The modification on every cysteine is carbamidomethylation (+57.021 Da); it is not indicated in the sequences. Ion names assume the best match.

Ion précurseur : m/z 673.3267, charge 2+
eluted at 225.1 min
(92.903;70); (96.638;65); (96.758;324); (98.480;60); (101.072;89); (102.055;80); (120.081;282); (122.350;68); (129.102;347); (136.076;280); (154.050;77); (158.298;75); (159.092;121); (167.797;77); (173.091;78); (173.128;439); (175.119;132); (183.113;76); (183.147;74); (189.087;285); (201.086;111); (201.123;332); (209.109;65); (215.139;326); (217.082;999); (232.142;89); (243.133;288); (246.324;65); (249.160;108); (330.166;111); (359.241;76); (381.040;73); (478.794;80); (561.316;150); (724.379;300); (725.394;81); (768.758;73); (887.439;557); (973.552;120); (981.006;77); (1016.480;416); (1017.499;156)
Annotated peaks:
175.119	y1
359.241	y3
561.316	y5
724.379	y6
887.439	y7
1016.480	y8
217.082	b2
330.166	b3
189.087	a2
215.139	int EI-CO
243.133	int EI
102.055	imm. E
136.076	imm. Y
Plausible peptides:
1. SEIEYYAMLAR (prob. 0.99)
Formula: C60H92N14O19S | Mass error: +0.3 ppm | Explained intensity: 52% | Bonds covered: 7 of 10 | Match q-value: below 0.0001 | Measured neutral mass: 1344.639 Da

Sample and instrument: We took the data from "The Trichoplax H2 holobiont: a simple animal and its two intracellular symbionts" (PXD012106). Organism of origin: Trichoplax sp. H2. Sample details: material: whole animals. Cleaved with trypsin. Run on Q Exactive, fragmented with HCD.